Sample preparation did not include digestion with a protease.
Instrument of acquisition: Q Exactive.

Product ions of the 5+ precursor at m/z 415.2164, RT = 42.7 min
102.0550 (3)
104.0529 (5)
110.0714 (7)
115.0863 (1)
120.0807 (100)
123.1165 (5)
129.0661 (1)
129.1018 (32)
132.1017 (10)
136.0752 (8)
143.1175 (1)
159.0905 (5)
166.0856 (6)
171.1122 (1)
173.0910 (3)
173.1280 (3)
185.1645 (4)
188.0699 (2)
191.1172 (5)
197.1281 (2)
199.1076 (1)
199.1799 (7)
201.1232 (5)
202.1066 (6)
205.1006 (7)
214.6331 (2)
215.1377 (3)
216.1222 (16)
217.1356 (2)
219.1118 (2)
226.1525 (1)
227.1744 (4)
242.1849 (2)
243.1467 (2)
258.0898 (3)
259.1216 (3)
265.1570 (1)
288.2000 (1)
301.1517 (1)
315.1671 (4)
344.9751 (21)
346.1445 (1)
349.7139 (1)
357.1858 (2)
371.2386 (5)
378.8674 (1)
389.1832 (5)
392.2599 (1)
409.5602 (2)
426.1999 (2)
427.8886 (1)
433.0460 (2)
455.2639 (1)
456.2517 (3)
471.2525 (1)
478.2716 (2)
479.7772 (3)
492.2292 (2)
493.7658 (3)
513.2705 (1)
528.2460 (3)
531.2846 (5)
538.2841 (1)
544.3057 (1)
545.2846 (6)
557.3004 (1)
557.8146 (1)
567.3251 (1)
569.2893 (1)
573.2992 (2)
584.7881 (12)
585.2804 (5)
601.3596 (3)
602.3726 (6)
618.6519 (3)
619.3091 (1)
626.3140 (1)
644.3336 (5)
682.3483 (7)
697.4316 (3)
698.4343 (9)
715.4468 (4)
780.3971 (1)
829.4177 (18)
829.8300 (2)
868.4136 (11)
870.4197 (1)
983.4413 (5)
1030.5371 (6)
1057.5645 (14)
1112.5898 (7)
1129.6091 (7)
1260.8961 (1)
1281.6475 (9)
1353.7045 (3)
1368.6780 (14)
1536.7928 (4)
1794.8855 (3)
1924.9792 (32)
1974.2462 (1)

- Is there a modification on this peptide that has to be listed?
  Yes. Reportable: carbamidomethylation on C16.

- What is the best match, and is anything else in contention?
  FAERVTSLGKDWHRPC(+57.02)L
Estimated probability: 0.99

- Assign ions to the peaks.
  102.0550 -> immonium E; 110.0714 -> immonium H; 120.0807 -> immonium F; 132.1017 -> y1; 143.1175 -> int(LG-CO); 159.0905 -> immonium W; 171.1122 -> int(LG); 173.1280 -> int(VT-CO); 191.1172 -> a2; 201.1232 -> int(VT); 219.1118 -> b2; 258.0898 -> int(PC(+57.02)); 301.1517 -> int(GKD); 357.1858 -> int(AER); 389.1832 -> y3; 426.1999 -> y6-NH3 2+; 427.8886 -> y10 3+; 456.2517 -> int(AERV); 492.2292 -> y7 2+; 545.2846 -> y4; 584.7881 -> y9 2+; 618.6519 -> y15 3+; 682.3483 -> y5; 868.4136 -> y6; 983.4413 -> y7; 1281.6475 -> y10; 1368.6780 -> y11; 1924.9792 -> y16

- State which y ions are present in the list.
  y1, y3, y4, y5, y6, y7, y9, y10, y11, y15 and y16.